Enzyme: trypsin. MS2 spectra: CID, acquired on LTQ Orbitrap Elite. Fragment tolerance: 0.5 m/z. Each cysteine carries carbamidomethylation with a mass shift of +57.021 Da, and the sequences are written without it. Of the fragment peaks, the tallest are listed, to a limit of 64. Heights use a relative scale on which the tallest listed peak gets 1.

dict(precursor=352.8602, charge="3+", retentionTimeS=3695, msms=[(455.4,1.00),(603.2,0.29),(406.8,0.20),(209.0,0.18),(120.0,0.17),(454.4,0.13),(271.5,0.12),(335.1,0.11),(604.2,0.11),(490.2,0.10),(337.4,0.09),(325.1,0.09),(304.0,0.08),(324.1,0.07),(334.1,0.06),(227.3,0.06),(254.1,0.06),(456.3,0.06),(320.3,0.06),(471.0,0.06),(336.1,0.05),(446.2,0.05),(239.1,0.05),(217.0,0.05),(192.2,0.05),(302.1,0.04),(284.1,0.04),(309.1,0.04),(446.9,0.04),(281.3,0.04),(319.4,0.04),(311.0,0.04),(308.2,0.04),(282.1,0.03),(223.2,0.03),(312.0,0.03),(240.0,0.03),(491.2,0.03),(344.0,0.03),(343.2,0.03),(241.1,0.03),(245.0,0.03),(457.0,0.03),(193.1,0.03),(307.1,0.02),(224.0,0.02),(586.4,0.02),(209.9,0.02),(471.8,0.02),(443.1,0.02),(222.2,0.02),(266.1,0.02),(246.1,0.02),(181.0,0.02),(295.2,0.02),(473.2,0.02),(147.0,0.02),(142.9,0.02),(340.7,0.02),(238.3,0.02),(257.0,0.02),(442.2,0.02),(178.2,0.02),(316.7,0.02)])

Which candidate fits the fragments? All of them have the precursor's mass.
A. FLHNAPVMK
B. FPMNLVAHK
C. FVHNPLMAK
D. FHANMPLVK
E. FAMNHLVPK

Choice B, FPMNLVAHK. Matched ions (b and y): 4 for A, 11 for B, 4 for C, 6 for D and 5 for E.

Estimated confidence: confident, 99%
Explained peaks:
- y4, 454.4
- y7²⁺, 406.8
- y7³⁺, 271.5
- y8²⁺, 455.4
- y8³⁺, 304.0
- b4, 490.2
- b5, 603.2
- imm(F), 120.0
- b4 iso1, 491.2
- b5 iso1, 604.2